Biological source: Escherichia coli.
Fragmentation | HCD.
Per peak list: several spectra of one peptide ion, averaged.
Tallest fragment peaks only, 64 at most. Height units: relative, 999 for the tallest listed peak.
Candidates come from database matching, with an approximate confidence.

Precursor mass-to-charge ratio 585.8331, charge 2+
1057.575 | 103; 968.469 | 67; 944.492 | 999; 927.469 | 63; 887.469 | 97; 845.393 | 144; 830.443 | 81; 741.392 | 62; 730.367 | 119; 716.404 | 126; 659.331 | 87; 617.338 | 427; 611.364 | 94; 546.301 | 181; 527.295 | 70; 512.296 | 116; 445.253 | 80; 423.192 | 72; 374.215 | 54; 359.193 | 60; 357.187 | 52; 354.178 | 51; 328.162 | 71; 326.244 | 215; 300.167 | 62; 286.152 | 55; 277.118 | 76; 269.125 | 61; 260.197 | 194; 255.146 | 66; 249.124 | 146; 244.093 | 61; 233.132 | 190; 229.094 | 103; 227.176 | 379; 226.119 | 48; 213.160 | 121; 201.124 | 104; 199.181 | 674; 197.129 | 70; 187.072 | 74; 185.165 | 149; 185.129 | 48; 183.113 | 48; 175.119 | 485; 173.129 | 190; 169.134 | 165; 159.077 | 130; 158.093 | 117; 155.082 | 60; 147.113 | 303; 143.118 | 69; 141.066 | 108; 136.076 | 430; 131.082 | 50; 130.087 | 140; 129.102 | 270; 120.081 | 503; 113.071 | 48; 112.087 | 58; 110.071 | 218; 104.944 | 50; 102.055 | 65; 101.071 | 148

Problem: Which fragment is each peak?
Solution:
* 175.119 = y1 +R
* 374.215 = y4 +AGA
* 445.253 = y5 +A
* 546.301 = y6 +T
* 617.338 = y7 +A
* 716.404 = y8 +V
* 830.443 = y9 +N
* 887.469 = y10 +G
* 944.492 = y11 +G
* 1057.575 = y12 +I
* 227.176 = b2 +II
* 158.093 = y1-NH3
* 286.152 = y3-NH3
* 357.187 = y4-NH3
* 300.167 = y7-H2O^2
* 927.469 = y11-NH3
* 199.181 = a2
* 229.094 = int. GGN
* 328.162 = int. GGNV
* 112.087 = R-NH3 immonium

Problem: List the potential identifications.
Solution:
#1 IIGGNVATAAGAR: 0.99

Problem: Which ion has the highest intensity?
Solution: The annotation at m/z 944.492 is y11, which stands for the last 11 residues (GGNVATAAGAR), charge 1+.